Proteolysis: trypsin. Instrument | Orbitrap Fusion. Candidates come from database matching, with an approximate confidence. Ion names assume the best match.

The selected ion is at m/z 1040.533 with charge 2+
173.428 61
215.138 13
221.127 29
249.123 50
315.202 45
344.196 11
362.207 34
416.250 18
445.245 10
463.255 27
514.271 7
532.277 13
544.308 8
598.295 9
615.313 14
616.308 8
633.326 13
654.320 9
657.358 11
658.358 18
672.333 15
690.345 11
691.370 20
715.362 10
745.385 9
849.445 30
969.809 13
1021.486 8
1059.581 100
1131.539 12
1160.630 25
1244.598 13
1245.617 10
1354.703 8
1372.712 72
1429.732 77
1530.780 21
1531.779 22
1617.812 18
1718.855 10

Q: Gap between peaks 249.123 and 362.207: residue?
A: Difference 113.084, in line with leucine or isoleucine (L/I) (residue mass 113.084).

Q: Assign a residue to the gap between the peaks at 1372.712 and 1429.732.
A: Measured gap 57.020 versus residue mass 57.021: a match to glycine (G).

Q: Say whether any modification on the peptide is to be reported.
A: The answer is no.

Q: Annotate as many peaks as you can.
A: 215.138: internal LT, 221.127: a2+, 249.123: b2+, 315.202: y3+, 344.196: b3-H2O+, 362.207: b3+, 416.250: y4+, 445.245: b4-H2O+, 463.255: b4+, 532.277: b5-H2O+, 544.308: y5+, 633.326: b6-H2O+, 690.345: b7-H2O+, 691.370: y6+, 849.445: y8+, 1021.486: b10+, 1059.581: y10+, 1160.630: y11+, 1354.703: y13-H2O+, 1372.712: y13+, 1429.732: y14+, 1530.780: y15+, 1531.779: y15+ M+1, 1617.812: y16+, 1718.855: y17+

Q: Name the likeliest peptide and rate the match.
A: TFLTSTGPDTPLGTFQTPAK
P(correct): 99%

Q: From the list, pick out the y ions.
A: y3, y4, y5, y6, y8, y10, y11, y13, y14, y15, y16 and y17.

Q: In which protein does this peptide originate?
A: ErfK/YbiS/YcfS/YnhG (CLOSTASPAR_00589, C0CUE0, [Clostridium] asparagiforme), residues 362 to 381.